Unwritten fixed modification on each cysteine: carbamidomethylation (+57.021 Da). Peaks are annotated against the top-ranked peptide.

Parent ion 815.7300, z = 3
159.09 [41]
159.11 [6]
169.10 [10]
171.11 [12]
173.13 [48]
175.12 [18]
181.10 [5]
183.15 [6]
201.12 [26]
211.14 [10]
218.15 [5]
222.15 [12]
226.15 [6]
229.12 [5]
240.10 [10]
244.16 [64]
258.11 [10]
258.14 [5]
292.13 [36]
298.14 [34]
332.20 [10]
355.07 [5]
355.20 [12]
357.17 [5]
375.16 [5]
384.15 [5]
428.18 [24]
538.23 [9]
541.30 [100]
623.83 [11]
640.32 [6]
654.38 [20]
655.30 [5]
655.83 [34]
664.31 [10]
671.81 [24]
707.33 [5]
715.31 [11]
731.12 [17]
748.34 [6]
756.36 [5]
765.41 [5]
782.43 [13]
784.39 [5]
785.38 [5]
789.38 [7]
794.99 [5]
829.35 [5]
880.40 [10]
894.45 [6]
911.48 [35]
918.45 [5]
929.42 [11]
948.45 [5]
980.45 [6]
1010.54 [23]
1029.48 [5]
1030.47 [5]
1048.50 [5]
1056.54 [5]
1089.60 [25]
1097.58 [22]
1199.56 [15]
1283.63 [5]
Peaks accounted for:
mz,ion
541.30,y5
244.16,y2
173.13,a2
159.09,W immonium
292.13,int(YQ)
911.48,y8
298.14,int(PAE)
201.12,b2
1010.54,y9
1097.58,y10
654.38,y6
782.43,y7
355.20,y3-H2O
169.10,int(PA)
258.11,int(EQ)
240.10,int(EQ-H2O)
211.14,int(LP)
183.15,int(LP-CO)
226.15,y2-H2O
894.45,y8-NH3
1030.47,b8-NH3
229.12,int(VE)
765.41,y7-NH3
1283.63,y11
357.17,int(VEQ)
1029.48,b8-H2O
655.30,b5
Possible peptides:
1) TVYQYQYTNWSVEQLPAEPK isolated at M+1 85%
2) none of these 15%
Monoisotopic mass: 2443.1696 Da
Explained intensity: 61%
From protein: Receptor-type tyrosine-protein phosphatase C (PTPRC, P08575)
Location: 1116-1135
Protein's organism: Homo sapiens
Measured neutral mass: 2444.168 Da (M+1 peak)
Order not fixed by the main ion series: T1-V2, Y3-Y5, Q6-N9, P16-E18, P19-K20

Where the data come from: Taxonomy: Homo sapiens. Recorded for this sample: material: monocyte culture supernatant (secretome); method: SDS-PAGE in-gel digest, nanoLC-MS/MS Q Exactive HCD, label-free. Digestion was done with trypsin. How were the ions fragmented? By HCD.